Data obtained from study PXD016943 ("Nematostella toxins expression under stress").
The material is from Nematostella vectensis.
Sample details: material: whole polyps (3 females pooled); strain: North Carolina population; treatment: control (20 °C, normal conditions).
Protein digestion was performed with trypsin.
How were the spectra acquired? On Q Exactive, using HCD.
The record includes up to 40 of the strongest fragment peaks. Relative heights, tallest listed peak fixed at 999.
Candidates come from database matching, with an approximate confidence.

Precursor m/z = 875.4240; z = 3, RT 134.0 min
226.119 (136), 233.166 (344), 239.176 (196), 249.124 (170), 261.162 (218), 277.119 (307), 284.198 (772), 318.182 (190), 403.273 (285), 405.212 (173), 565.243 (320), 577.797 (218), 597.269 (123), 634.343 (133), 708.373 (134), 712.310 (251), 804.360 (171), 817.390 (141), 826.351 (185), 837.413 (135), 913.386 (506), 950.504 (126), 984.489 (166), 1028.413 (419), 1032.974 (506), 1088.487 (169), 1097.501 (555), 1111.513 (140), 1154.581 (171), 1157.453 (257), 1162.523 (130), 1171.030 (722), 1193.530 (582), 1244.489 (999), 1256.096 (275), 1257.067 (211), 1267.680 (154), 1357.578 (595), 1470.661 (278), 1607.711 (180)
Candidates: {"LGLFESQLEHLLSEDSNFC[Carbamidomethyl]TER": "99%"}
Mods: carbamidomethylation on C19; Calculated mass: 2623.2224 Da; Matched intensity: 80%; Bond coverage: 15 of 21; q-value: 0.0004; Protein: Chitin-binding type-2 domain-containing protein (NEMVEDRAFT_v1g180912, A7RQV4); Position in protein: 19-40; Taxon: Nematostella vectensis; Order not fixed by the main ion series: G2-L3, S6-E9, T20-R22
Labelled peaks: 405.212 [y3] | 565.243 [y4] | 712.310 [y5] | 826.351 [y6] | 913.386 [y7] | 1028.413 [y8] | 1157.453 [y9] | 1244.489 [y10] | 1357.578 [y11] | 1470.661 [y12] | 1607.711 [y13] | 804.360 [y13++] | 1032.974 [y17++] | 1097.501 [y18++] | 1171.030 [y19++] | 1256.096 [y21++] | 284.198 [b3] | 1154.581 [b10] | 577.797 [b10++] | 1267.680 [b11] | 634.343 [b11++] | 1088.487 [y18-H2O++] | 1162.523 [y19-NH3++] | 233.166 [int LF-CO] | 249.124 [int FE-CO] | 261.162 [int LF] | 277.119 [int FE] | 318.182 [int GLF]